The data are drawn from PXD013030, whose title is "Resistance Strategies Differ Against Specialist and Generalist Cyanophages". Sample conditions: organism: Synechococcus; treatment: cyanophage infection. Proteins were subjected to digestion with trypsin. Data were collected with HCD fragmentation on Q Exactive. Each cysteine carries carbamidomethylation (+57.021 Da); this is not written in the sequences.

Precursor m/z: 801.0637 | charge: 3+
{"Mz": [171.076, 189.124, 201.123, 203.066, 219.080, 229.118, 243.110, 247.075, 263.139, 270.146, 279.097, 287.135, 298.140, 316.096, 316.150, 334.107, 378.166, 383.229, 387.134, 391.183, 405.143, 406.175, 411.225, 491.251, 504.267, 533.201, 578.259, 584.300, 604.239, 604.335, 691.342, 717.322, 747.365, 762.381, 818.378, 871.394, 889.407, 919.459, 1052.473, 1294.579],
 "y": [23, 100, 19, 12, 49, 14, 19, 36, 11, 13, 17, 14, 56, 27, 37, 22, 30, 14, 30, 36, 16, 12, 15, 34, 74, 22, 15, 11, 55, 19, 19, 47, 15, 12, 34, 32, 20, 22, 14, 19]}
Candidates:
* DMSAQALTAYNQLLDYVIN[+0.9840]SLG, 0.95
Modified residues: deamidation on N19
Calculated mass: 2400.1519 Da
Precursor error: +7.2 ppm
Share of listed intensity explained: 84%
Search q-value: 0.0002
Order not shown by the fragments: D1-M2, N11-Q12, L13-V17, N19-S20, L21-G22
Matched peaks: 189.124 [y2], 391.183 [y4], 504.267 [y5], 247.075 [b2], 334.107 [b3], 405.143 [b4], 533.201 [b5], 604.239 [b6], 717.322 [b7], 818.378 [b8], 889.407 [b9], 1052.473 [b10], 1294.579 [b12], 316.096 [b3-H2O], 387.134 [b4-H2O], 871.394 [b9-H2O], 219.080 [a2], 201.123 [int SL], 203.066 [int N[+0.9840]S], 229.118 [int LD], 243.110 [int NQ], 263.139 [int YV], 279.097 [int DY], 287.135 [int SAQ], 298.140 [int IN[+0.9840]S-H2O], 316.150 [int IN[+0.9840]S], 378.166 [int DYV], 406.175 [int YNQ], 491.251 [int LDYV]